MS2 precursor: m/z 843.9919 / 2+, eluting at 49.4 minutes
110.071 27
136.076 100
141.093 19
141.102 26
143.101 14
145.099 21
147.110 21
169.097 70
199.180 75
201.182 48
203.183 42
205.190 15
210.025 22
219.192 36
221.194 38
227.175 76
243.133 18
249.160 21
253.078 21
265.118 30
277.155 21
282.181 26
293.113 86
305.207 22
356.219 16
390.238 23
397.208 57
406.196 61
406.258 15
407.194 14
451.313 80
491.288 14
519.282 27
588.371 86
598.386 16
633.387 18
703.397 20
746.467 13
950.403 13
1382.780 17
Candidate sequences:
1. (itraq8)-TVQLLDDFK(itraq8) - 0.90
Molecular formula: C63[13C]14H127N17[15N]2O22; Error: -7.2 ppm; Protein: non-specific serine/threonine protein kinase (C7M84_008884, A0A3R7MC99); Residues: 146-154; Protein's organism: Penaeus vannamei; Observed mass: 1685.969 Da; Order taken from the database: V2-Q3, L5-D7
Interpreted peaks: 406.258 -> b1, 451.313 -> y1, 519.282 -> y6-17(2+), 598.386 -> y2, 633.387 -> b3, 746.467 -> b4

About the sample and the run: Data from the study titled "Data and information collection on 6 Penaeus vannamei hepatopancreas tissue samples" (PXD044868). Sample organism: Penaeus vannamei. Digested with trypsin. Measurements were performed with Q Exactive HF as the instrument.